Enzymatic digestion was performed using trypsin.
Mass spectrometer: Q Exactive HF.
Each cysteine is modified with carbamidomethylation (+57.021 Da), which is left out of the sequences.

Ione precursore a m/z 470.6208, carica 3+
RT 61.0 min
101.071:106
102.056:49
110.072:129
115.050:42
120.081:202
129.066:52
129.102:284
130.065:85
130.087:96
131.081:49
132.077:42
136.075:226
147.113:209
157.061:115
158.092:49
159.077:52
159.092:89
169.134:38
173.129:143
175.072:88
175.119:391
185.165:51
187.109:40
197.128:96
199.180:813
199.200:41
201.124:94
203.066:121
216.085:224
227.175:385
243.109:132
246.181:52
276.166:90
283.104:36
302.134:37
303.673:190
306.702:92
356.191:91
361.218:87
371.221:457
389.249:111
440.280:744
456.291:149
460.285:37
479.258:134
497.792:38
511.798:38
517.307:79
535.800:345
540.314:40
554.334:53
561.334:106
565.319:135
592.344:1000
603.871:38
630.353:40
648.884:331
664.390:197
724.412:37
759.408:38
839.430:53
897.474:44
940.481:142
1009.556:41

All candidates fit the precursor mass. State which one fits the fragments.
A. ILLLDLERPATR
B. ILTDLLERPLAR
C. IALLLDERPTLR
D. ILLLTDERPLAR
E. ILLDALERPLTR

D, that is, ILLLTDERPLAR. Matched b and y ion counts: 7 for A, 7 for B, 3 for C, 9 for D and 7 for E.

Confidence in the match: 99%
Peak annotations:
immonium E	102.056
y1-NH3	158.092
y1	175.119
a2	199.180
b2	227.175
y5²⁺	306.702
y6²⁺	371.221
y4	456.291
y8²⁺	479.258
b9-H2O²⁺	517.307
y9²⁺	535.800
y10²⁺	592.344
y11²⁺	648.884
y6-NH3	724.412
y7-NH3	839.430
y8-NH3	940.481
Probable co-eluting peptide: NQLLAINQQLTR, charge 3, m/z 471.27; its peaks: b2 243.109, y2 276.166, b3 356.191, y3 389.249, b5 540.314, y6 759.408